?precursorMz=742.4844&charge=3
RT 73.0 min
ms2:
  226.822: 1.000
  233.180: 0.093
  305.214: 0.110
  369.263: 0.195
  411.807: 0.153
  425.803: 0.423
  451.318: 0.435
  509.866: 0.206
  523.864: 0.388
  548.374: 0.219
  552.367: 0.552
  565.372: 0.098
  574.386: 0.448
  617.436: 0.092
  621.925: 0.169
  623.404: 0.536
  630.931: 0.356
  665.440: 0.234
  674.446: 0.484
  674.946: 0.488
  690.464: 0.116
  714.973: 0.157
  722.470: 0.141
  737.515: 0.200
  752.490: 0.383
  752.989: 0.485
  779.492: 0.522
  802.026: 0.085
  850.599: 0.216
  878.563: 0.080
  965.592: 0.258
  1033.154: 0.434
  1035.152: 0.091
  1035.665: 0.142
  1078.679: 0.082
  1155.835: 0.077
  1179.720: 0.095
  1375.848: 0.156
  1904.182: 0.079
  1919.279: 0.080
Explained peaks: y1 +K[TMTpro] = 451.318, y2 +T = 552.367, y3 +A = 623.404, y4 +V = 722.470, y5 +G = 779.492, y6 +V = 878.563, y7 +S = 965.592, y8 +I = 1078.679, y9 +T = 1179.720, y11 +PV = 1375.848, b1 +[TMTpro]-K[TMTpro] = 737.515, b1++ = 369.263, b2 +I = 850.599, b2++ = 425.803, b4++ +PV = 523.864, b5++ +T = 574.386, b6++ +I = 630.931, b7++ +S = 674.446, b9++ +VG = 752.490, b10++ +V = 802.026, b6-H2O++ = 621.925, b7-H2O++ = 665.440, b8-H2O++ = 714.973, intact tag = 305.214, b7++ isotope = 674.946, b9++ isotope = 752.989
Best candidate: [TMTpro]-K[TMTpro]IPVTISVGVATK[TMTpro] - 99%
Modifications: a TMTpro tag on the N-terminus, a TMTpro tag on K1 and a TMTpro tag on K13 | Elemental formula: C84[13C]21H184N18[15N]6O26 | Calculated monoisotopic mass: 2224.4340 Da | Error: -1.2 ppm | Matched intensity: 73% | Cleavages seen: 11 of 12 | Protein: diguanylate cyclase (Bd0742, Q6MPU8) | Residues: 275-287 | Taxon: Bdellovibrio bacteriovorus | Neutral mass: 2224.431 Da

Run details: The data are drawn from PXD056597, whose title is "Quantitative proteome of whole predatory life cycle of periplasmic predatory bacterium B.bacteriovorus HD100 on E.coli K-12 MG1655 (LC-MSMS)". Sample: Bdellovibrio bacteriovorus HD100. Recorded for this sample: strain: HD100 and K-12 MG1655; material: cell pellet; genotype: wild type; medium: Ca/HEPES buffer. Peptides were generated by digestion with trypsin. MS used: Orbitrap Fusion Lumos.